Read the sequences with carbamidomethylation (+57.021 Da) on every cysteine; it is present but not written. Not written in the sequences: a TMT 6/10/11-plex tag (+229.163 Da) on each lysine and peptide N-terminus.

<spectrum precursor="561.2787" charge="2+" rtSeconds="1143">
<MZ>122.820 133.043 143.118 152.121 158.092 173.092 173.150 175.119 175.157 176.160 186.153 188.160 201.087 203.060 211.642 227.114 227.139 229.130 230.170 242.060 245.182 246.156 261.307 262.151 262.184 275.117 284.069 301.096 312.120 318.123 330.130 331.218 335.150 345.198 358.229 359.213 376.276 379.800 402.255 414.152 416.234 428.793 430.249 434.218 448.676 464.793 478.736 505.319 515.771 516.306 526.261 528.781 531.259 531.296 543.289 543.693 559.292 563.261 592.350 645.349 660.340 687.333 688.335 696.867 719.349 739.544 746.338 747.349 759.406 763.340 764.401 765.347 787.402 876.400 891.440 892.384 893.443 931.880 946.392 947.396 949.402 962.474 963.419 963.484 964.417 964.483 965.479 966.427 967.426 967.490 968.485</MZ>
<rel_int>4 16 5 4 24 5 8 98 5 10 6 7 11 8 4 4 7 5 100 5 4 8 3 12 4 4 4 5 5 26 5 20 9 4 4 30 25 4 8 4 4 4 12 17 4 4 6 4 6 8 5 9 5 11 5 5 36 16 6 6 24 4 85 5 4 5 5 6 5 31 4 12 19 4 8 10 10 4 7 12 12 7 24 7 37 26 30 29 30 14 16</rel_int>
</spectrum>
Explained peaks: y1 (175.119), y2 (335.150), y3 (434.218), y4 (563.261), y6 (763.340), b1 (359.213), b2 (430.249), b3 (559.292), b4 (688.335), b5 (787.402), y1-NH3 (158.092), y2-NH3 (318.123), a1 (331.218), a2 (402.255), a3 (531.296), a4 (660.340), a5 (759.406), int AEE-H2O (312.120), int AEE (330.130), imm. C(cam) (133.043), tag ion (230.170)
Leading candidate: EAEEVCR - firm, 99%
Modified residues: only the fixed ones
Elemental formula: C42[13C]4H77N12[15N]O17S
Calculated monoisotopic mass: 1120.5386 Da
Precursor error: +3.8 ppm
Explained intensity: 50%
Bonds covered: 6 of 6
Protein's organism: Mus musculus
Observed mass: 1120.543 Da

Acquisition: The material is from Mus musculus. Digestion enzyme: trypsin. For these measurements the instrument was Orbitrap Fusion Lumos.